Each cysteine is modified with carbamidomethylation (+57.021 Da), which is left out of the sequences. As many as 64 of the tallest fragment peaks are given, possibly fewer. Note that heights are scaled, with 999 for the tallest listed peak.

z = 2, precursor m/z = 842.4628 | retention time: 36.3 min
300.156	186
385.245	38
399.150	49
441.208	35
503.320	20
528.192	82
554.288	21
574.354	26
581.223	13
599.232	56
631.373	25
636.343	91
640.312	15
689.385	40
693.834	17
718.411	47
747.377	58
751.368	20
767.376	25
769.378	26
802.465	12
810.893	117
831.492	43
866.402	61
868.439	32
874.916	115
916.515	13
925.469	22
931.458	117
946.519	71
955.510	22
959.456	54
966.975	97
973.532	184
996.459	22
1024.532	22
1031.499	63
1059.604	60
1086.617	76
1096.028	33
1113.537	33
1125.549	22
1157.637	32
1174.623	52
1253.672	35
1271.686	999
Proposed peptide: VAEIPDIDLSQVGVTK, 0.99
Theoretical neutral mass: 1682.9091 Da; Explained intensity: 49%; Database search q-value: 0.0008; Order not shown by the fragments: V1-E3, V12-K16
Peak annotations: {"300.156": "b3", "503.320": "y5", "631.373": "y6", "636.343": "y12(2+)", "718.411": "y7", "831.492": "y8", "946.519": "y9", "1059.604": "y10", "1174.623": "y11", "1253.672": "y12-18", "1271.686": "y12"}

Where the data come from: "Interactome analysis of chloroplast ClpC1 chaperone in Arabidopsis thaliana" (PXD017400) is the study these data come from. The sample analysed here came from Arabidopsis thaliana. Recorded for this sample: material: rosette leaf, StrepTactin affinity eluate. Proteins were subjected to digestion with trypsin. The data come from Q Exactive.